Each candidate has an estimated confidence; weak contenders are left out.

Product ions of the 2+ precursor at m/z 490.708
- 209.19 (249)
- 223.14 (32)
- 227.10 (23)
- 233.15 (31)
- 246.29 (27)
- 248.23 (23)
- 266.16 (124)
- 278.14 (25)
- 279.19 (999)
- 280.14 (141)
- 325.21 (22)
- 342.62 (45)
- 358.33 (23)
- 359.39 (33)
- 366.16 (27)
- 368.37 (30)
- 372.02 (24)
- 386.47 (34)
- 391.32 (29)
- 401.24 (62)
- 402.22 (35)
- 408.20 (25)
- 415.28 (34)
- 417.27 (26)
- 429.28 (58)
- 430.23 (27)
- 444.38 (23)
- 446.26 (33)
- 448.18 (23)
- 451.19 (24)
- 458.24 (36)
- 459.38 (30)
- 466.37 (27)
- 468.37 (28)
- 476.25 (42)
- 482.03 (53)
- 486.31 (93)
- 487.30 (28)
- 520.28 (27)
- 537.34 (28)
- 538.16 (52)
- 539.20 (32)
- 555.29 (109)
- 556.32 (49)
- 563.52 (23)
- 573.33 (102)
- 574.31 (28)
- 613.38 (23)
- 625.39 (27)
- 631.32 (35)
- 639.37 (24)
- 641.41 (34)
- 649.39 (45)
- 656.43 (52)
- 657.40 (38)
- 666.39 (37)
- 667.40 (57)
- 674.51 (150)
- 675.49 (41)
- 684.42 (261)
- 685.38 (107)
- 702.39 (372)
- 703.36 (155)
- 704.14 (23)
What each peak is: 209.19: b2 | 248.23: b3-H2O | 266.16: b3 | 279.19: y2 | 408.20: y3 | 429.28: b4 | 468.37: b5-H2O | 486.31: b5 | 487.30: b5 isotope | 555.29: b6-H2O | 556.32: b6-H2O isotope | 573.33: b6 | 574.31: b6 isotope | 684.42: b7-H2O | 685.38: b7-H2O isotope | 702.39: b7 | 703.36: b7 isotope
Putative peptide: AHGYGSEPY (0.99)
PTMs: none | Calculated mass: 979.4036 Da | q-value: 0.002 | Stretches of unproven order: A1-H2, P8-Y9

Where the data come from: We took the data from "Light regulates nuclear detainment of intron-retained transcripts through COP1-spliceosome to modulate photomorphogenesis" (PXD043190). The sample was prepared from Arabidopsis thaliana. Recorded for this sample: genotype: DCS4 overexpression (Flag tag); treatment: immunoprecipitation bait DCS4 (Flag tag). enzyme=trypsin. Instrument used: Orbitrap Fusion. Fragmentation used: HCD. Low-resolution MS/MS; allow 0.5 m/z on fragment masses.